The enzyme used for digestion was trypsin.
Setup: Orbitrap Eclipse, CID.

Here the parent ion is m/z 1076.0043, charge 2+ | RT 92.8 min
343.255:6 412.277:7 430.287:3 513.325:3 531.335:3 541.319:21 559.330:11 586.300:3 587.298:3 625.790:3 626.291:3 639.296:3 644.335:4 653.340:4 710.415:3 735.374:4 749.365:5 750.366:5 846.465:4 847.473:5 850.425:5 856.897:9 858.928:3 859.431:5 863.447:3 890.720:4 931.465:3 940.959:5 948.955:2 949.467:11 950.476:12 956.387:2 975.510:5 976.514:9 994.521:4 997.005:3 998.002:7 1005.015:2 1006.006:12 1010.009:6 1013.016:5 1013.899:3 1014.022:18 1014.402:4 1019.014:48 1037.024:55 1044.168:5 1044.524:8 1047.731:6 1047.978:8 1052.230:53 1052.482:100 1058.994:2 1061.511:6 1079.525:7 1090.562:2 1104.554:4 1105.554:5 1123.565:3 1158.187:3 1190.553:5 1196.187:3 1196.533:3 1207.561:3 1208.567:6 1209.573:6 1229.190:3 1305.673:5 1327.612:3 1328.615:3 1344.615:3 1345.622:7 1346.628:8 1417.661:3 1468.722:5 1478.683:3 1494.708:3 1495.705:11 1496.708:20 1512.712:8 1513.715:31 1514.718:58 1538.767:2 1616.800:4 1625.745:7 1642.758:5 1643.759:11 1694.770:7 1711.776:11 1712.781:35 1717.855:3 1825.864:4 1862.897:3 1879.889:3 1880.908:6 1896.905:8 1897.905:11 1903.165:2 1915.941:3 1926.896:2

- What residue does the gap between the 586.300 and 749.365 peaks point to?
  The gap equals 163.065 and corresponds to tyrosine (Y), which has a residue mass of 163.063.

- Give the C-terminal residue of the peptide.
  Arginine [R].

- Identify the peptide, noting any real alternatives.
  [TMT6plex]-LS[Phospho]EPAHEESIYFTYR (high, 99%)

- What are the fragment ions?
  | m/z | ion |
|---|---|
| 343.26 | b1 |
| 412.28 | b2-H3PO4 |
| 541.32 | b3-H3PO4 |
| 586.30 | y4 |
| 639.30 | b3 |
| 749.37 | y5 |
| 846.47 | b6-H3PO4 |
| 856.90 | b12²⁺ |
| 931.47 | y7-H2O |
| 949.47 | y7 |
| 950.48 | y7 13C |
| 975.51 | b7-H3PO4 |
| 1104.55 | b8-H3PO4 |
| 1190.55 | y9-NH3 |
| 1207.56 | y9 |
| 1327.61 | y10-NH3 |
| 1328.62 | y10-NH3 13C |
| 1344.62 | y10 |
| 1494.71 | y12-H2O |
| 1495.71 | y12-NH3 |
| 1512.71 | y12 |
| 1694.77 | b12-H2O |
| 1712.78 | b12 |

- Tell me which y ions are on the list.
  y4, y5, y7, y9, y10 and y12.

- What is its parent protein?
  Glideosome-associated protein 45 (GAP45, Q8I5I8), residues 141 to 155.